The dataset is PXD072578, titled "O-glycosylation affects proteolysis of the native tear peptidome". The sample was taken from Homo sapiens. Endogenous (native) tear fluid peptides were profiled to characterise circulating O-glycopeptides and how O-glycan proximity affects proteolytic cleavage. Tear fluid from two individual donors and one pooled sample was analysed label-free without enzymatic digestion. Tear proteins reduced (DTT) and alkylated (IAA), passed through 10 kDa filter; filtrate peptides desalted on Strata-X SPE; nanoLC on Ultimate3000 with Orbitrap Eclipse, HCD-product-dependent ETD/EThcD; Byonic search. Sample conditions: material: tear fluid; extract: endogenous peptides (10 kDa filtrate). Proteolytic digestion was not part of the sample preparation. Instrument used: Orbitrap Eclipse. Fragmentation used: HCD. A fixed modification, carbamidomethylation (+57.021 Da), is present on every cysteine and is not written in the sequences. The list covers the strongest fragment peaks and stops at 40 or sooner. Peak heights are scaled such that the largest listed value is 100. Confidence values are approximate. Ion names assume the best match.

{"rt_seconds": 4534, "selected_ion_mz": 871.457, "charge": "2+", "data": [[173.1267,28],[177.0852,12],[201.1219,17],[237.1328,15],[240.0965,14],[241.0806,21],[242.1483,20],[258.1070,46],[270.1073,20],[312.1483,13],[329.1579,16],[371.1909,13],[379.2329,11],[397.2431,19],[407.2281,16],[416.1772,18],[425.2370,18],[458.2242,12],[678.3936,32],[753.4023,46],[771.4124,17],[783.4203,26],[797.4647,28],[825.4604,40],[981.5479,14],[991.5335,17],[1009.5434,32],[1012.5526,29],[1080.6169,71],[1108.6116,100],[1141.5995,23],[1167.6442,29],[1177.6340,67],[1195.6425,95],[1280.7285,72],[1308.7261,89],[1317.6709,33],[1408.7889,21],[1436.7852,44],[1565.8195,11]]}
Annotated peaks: y2 177.0852; y12 1317.6709; b4 425.2370; b6 678.3936; b7 825.4604; b9 1009.5434; b10 1108.6116; b11 1195.6425; b12 1308.7261; b13 1436.7852; b14 1565.8195; b14++ 783.4203; y4-H2O 416.1772; b4-H2O 407.2281; b9-H2O 991.5335; b11-H2O 1177.6340; a4 397.2431; a7 797.4647; a9 981.5479; a10 1080.6169; a11 1167.6442; a12 1280.7285; a13 1408.7889; int. LS-CO 173.1267; int. LS 201.1219; int. QE-H2O 240.0965; int. LQ 242.1483; int. QE 258.1070; int. LQE 371.1909; int. SLQE 458.2242
Likeliest peptide: (-17.03)-QLSLPRFPSVSLQEAS
Confidence: 99%
Calculated monoisotopic mass: 1740.9046 Da; Matched intensity: 83%; Backbone bonds with an ion: 9 of 15; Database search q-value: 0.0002; Source protein: Proline-rich protein 4 (PRR4, Q16378)